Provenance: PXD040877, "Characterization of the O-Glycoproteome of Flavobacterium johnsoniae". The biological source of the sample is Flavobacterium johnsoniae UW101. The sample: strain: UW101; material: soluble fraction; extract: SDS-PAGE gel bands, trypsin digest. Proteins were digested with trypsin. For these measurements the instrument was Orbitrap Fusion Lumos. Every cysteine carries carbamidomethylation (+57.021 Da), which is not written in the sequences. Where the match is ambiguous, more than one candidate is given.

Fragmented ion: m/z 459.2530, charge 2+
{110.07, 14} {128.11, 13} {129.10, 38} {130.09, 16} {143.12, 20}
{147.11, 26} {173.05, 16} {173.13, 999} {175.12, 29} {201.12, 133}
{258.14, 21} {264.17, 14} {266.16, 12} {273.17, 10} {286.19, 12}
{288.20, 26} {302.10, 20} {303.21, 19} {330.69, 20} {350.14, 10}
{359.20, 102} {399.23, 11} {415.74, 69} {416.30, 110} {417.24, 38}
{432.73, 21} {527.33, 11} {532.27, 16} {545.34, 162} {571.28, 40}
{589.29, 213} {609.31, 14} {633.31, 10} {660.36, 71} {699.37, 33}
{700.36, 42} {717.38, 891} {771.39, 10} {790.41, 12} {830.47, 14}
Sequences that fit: {"SLGDELRK": "confident, 99%"}
Mods: none; Chemical formula: C38H68N12O14; Monoisotopic mass: 916.4978 Da; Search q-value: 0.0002; Protein: Aldehyde dehydrogenase (Fjoh_4244, A5FC19); Location: 52-59; Taxon: Flavobacterium johnsoniae; Precursor neutral mass: 916.491 Da; Order not shown by the fragments: none
Assignments: 129.10: y1-H2O; 130.09: y1-NH3; 147.11: y1; 173.05: internal GD; 173.13: a2; 201.12: b2; 258.14: b3; 264.17: y4-H2O²⁺; 273.17: y4²⁺; 286.19: y2-NH3; 302.10: internal GDE; 303.21: y2; 330.69: y5²⁺; 359.20: y6²⁺; 399.23: internal ELR; 415.74: y7²⁺; 416.30: y3; 527.33: y4-H2O; 545.34: y4; 660.36: y5; 699.37: y6-H2O; 700.36: y6-NH3; 717.38: y6; 771.39: b7; 830.47: y7